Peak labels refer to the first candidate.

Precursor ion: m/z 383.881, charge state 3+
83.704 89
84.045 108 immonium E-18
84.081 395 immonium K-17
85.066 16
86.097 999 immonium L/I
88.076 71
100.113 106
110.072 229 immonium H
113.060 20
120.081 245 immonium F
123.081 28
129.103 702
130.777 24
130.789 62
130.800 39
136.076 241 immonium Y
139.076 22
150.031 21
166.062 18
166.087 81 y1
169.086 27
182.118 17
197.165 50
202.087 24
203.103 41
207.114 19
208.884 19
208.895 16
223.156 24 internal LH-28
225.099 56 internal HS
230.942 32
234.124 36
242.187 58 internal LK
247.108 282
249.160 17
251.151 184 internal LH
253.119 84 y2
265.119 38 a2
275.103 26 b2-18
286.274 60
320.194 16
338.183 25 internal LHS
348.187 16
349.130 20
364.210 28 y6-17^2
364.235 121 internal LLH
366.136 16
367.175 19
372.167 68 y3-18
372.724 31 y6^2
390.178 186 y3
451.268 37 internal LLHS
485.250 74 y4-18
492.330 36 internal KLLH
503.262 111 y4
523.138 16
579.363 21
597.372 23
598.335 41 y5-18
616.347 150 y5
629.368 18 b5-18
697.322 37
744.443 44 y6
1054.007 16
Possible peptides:
  EYLKLLHSF, 0.99
PTMs: none; Molecular formula: C56H84N12O14; Calculated mass: 1148.6230 Da; Matched intensity: 64%; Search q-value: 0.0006; Protein: Sterol regulatory element-binding protein 2 (SREBF2, Q12772); Organism: Homo sapiens; Measured neutral mass: 1148.621 Da; Stretches of unproven order: E1-L3

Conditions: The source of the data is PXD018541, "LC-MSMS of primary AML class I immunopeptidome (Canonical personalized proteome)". This sample is of Homo sapiens origin. Protease treatment was omitted before the peptides were measured. Spectra were acquired on Q Exactive HF.